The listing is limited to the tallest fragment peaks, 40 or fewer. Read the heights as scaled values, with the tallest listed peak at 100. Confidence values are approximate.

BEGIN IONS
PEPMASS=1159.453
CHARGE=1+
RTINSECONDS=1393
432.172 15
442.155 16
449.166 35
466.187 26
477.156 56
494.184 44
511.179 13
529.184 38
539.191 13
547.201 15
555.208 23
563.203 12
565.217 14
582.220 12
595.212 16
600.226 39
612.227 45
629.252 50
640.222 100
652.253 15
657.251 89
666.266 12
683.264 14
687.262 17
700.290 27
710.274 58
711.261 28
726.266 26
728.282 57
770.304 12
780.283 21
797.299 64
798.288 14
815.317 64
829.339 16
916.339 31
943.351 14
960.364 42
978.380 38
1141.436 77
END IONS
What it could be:
  QSDYYASYY, near certain, 99%
Modifications: none | Cleavages seen: 6 of 8 | From protein: Protein transport protein Sec16A (SEC16A, O15027) | Taxon: Homo sapiens | Precursor neutral mass: 1158.446 Da | Stretches of unproven order: Q1-D3
Fragment annotation:
y3	432.172
int(DYY)	442.155
a4	466.187
b4-17	477.156
b4	494.184
int(SDYY)	529.184
a5	629.252
b5-17	640.222
b5	657.251
y5	666.266
a6	700.290
b6-18	710.274
b6-17	711.261
b6	728.282
b7-18	797.299
b7-17	798.288
b7	815.317
y6	829.339
b8-18	960.364
b8	978.380
prec-18	1141.436

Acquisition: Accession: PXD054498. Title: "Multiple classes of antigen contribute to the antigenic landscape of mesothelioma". The analysed material came from Homo sapiens. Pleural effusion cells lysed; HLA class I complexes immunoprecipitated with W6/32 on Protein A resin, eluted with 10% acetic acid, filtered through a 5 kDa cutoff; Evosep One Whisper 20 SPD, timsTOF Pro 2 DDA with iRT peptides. The workflow contained no protease digestion step. Note that the instrument was Bruker Daltonics timsTOF series.